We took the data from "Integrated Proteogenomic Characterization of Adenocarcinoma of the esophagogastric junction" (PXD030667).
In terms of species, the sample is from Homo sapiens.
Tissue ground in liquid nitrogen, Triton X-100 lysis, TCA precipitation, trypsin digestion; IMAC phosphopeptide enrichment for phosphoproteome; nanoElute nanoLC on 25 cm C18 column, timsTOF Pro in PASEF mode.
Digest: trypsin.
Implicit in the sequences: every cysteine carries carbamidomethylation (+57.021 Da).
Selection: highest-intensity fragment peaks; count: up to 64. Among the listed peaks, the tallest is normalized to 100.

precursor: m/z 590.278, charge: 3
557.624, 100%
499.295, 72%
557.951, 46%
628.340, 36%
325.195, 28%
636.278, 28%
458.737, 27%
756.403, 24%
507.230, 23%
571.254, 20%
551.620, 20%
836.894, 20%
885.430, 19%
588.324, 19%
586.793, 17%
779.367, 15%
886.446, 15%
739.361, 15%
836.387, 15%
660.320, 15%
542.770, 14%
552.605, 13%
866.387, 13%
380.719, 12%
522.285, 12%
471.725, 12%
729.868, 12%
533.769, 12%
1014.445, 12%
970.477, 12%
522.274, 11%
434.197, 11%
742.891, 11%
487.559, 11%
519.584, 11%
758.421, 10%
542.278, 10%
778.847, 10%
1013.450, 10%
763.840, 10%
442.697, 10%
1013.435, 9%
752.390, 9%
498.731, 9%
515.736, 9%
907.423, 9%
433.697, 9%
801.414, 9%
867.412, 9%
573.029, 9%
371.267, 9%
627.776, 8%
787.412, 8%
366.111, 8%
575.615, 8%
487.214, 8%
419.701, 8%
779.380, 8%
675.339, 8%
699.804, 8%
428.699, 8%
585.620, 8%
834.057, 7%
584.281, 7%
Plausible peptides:
- PARPPS(ph)PTEQEGAVPR | 98%
Mods: phosphorylation on S6
Elemental formula: C72H118N23O27P
Backbone bonds with an ion: 8 of 15
Taxon: Homo sapiens
Neutral mass: 1767.812 Da
Explained peaks:
mz,ion
325.20,b3
433.70,b8-H2O²⁺
434.20,b8-NH3²⁺
442.70,b8²⁺
499.30,y5
507.23,b9²⁺
522.27,b10-H3PO4²⁺
533.77,y10-NH3²⁺
542.28,y10²⁺
557.62,precursor-H3PO4³⁺
571.25,b10²⁺
584.28,precursor-H2O³⁺
586.79,b11-H3PO4²⁺
588.32,b6-H3PO4
628.34,y6
699.80,b13²⁺
739.36,y7-NH3
756.40,y7
787.41,y15-H3PO4²⁺
836.39,y15²⁺
836.89,y15²⁺ isotope
866.39,b8-H2O
885.43,y8
1013.45,b9
1014.45,b9 isotope